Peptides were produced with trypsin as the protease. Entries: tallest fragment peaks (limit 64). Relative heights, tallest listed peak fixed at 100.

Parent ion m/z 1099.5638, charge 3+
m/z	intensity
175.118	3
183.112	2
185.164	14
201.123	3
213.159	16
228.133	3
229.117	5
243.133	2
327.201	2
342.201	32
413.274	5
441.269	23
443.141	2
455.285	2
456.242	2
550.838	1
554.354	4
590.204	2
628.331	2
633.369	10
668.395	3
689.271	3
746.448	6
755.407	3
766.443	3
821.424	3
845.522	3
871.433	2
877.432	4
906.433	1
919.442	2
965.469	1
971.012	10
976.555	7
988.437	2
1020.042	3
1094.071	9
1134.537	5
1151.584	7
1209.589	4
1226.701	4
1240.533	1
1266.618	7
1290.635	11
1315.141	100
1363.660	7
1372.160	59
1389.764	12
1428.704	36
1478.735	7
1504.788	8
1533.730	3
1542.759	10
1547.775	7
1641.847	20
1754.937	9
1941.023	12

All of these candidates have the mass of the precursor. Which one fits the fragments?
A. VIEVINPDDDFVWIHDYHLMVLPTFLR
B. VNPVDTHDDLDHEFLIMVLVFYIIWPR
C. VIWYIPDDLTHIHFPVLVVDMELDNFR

A fits best.

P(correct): 99%
Assignments:
y1: 175.118
a2: 185.164
int EV-CO: 201.123
b2: 213.159
int IN: 228.133
int EV: 229.117
int IE: 243.133
int VIN: 327.201
b3: 342.201
a4: 413.274
b4: 441.269
int PDDD: 443.141
int IEVI: 455.285
int EVIN: 456.242
b5: 554.354
int PDDDF: 590.204
y5: 633.369
b6: 668.395
int PDDDFV: 689.271
y6: 746.448
y13(2+): 821.424
y7: 845.522
y15(2+): 971.012
y8: 976.555
y17(2+): 1094.071
y18(2+): 1151.584
y10: 1226.701
y20(2+): 1266.618
y21(2+): 1315.141
y22-NH3(2+): 1363.660
y22(2+): 1372.160
y11: 1389.764
y23(2+): 1428.704
y12: 1504.788
y13: 1641.847
y14: 1754.937
y15: 1941.023